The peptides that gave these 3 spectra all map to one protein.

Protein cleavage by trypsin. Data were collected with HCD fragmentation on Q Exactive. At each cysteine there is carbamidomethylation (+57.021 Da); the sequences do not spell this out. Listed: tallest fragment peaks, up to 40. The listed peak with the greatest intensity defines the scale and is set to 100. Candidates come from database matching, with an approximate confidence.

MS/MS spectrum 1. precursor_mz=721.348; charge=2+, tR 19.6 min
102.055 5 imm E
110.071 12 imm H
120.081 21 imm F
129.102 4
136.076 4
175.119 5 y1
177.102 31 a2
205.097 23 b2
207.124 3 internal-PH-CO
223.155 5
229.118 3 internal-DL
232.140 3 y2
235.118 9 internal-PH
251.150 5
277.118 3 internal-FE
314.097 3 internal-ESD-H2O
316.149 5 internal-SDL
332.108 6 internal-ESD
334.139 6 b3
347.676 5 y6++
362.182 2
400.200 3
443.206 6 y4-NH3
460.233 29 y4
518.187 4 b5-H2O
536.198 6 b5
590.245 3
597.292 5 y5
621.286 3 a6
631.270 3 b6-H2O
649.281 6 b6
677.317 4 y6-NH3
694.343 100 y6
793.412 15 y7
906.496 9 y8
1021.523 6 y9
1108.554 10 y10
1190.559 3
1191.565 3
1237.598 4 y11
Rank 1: GFESDLVPHPMGR (very strong)

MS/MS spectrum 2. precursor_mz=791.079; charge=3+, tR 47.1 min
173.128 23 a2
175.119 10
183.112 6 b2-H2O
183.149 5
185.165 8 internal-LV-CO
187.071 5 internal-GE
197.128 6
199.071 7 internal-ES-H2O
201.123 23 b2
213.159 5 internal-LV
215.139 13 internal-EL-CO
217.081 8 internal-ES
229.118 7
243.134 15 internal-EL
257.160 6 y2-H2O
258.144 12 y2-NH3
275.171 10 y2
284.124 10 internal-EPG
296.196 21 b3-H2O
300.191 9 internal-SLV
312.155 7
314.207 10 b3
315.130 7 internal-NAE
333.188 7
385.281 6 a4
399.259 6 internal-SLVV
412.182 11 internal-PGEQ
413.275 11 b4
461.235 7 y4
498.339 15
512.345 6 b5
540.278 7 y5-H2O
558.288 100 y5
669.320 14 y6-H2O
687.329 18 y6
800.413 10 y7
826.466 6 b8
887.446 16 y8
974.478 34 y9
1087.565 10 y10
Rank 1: LSLVVNAELESEISSLEPGEQK (very strong)

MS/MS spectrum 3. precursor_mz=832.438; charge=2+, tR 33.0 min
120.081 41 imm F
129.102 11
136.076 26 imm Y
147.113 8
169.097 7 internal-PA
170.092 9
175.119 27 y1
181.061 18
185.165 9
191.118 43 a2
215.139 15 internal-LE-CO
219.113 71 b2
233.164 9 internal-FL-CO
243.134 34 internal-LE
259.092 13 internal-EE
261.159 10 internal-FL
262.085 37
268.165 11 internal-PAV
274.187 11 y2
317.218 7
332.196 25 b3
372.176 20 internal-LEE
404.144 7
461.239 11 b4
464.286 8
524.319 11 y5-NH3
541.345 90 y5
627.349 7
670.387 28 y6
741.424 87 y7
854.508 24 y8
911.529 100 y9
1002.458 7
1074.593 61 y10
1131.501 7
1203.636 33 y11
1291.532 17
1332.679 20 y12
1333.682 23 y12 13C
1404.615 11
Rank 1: AFLEEYGIAEPAVVR (very strong)

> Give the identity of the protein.
GTP-dependent nucleic acid-binding protein EngD (COPRO5265_1291, B5Y9Z6, Coprothermobacter proteolyticus).

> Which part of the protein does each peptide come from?
GFESDLVPHPMGR (96-108), LSLVVNAELESEISSLEPGEQK (213-234), AFLEEYGIAEPAVVR (235-249).

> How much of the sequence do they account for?
Coverage = 50/344 residues = 15%.